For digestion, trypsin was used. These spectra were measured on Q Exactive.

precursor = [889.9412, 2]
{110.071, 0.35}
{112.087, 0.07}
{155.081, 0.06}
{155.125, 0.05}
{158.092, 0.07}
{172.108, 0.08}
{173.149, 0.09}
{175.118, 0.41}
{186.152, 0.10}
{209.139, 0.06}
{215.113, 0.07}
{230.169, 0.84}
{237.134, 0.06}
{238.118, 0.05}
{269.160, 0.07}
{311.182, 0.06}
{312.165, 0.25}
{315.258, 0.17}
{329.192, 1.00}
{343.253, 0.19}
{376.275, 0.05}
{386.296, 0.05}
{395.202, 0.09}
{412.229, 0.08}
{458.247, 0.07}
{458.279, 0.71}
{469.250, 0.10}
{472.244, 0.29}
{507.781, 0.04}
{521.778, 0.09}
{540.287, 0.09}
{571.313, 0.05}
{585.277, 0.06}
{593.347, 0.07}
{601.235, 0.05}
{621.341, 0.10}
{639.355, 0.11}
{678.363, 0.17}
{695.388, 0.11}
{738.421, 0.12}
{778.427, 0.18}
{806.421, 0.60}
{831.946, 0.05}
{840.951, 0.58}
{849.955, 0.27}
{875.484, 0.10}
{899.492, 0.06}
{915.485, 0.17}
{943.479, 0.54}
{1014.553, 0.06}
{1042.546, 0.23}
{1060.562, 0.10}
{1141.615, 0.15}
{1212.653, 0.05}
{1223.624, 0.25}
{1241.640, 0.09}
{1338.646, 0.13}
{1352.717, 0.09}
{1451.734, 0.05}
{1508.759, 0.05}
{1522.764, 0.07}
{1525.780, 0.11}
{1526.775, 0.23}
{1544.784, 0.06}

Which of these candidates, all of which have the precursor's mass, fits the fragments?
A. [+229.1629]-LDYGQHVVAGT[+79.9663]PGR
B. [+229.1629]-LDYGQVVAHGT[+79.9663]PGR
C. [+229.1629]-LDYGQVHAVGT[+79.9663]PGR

The answer is [+229.1629]-LDYGQHVVAGT[+79.9663]PGR, option A.

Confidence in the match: 0.99
Ion assignments: 175.118 is y1 +R, 329.192 is y3 +PG, 343.253 is b1 +[+229.1629]-L, 458.279 is b2 +D, 621.341 is b3 +Y, 678.363 is b4 +G, 806.421 is b5 +Q, 943.479 is b6 +H, 1042.546 is b7 +V, 521.778 is b7++, 1141.615 is b8 +V, 571.313 is b8++, 1212.653 is b9 +A, 158.092 is y1-NH3, 215.113 is y2-NH3, 311.182 is y3-H2O, 312.165 is y3-NH3, 412.229 is y4-H3PO4, 469.250 is y5-H3PO4, 540.287 is y6-H3PO4, 639.355 is y7-H3PO4, 738.421 is y8-H3PO4, 875.484 is y9-H3PO4, 1060.562 is y11-H3PO4, 1223.624 is y12-H3PO4, 1338.646 is y13-H3PO4, 1352.717 is b11-H3PO4, 315.258 is a1, 593.347 is a3, 778.427 is a5, 915.485 is a6, 1014.553 is a7, 840.951 is p-H3PO4++, 155.081 is internal PG, 209.139 is internal HV-CO, 237.134 is internal HV, 110.071 is imm H, 112.087 is imm R-NH3, 230.169 is whole tag